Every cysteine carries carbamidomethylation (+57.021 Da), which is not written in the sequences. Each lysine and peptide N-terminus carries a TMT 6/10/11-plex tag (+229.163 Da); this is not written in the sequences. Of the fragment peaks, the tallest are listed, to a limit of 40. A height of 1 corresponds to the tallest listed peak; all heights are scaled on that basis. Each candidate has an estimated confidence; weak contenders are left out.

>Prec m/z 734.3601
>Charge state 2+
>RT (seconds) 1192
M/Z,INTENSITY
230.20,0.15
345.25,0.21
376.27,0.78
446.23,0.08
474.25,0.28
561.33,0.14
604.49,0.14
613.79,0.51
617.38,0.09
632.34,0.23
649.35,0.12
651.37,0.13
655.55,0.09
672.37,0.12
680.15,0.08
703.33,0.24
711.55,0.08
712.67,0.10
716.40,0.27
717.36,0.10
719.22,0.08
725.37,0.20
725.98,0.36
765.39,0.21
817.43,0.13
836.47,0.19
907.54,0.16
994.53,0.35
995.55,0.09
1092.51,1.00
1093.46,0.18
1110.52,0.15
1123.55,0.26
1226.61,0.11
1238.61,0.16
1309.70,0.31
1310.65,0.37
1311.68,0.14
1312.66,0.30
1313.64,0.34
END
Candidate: DESAANCDK, probability 99%
Modifications: only the fixed ones; Chemical formula: C53[13C]8H100N14[15N]2O23S; Theoretical neutral mass: 1466.7077 Da; Mass error: -1.4 ppm; Share of listed intensity explained: 54%; Bond coverage: 7 of 8; Species: Mus musculus; Measured neutral mass: 1466.706 Da; Peptide ends: one end was not made by the enzyme
What each peak is:
mz,ion
376.27,y1
651.37,y3
765.39,y4
836.47,y5
907.54,y6
994.53,y7
1123.55,y8
345.25,b1
474.25,b2
561.33,b3
632.34,b4
703.33,b5
817.43,b6
1092.51,b8
446.23,a2
725.37,precursor-H2O²⁺
995.55,y7 iso1
1093.46,b8 iso1

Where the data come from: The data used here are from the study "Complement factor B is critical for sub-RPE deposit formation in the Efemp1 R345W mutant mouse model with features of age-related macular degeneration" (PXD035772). The sample analysed here came from Mus musculus. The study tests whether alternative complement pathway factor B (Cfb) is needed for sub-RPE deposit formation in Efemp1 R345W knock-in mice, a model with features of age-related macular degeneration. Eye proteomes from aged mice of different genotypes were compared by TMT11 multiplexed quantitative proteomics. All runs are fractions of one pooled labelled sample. The peptides come from proteins digested with trypsin. Spectra were recorded on Orbitrap Fusion Lumos using CID fragmentation. MS2 resolution: low (0.5 m/z tolerance).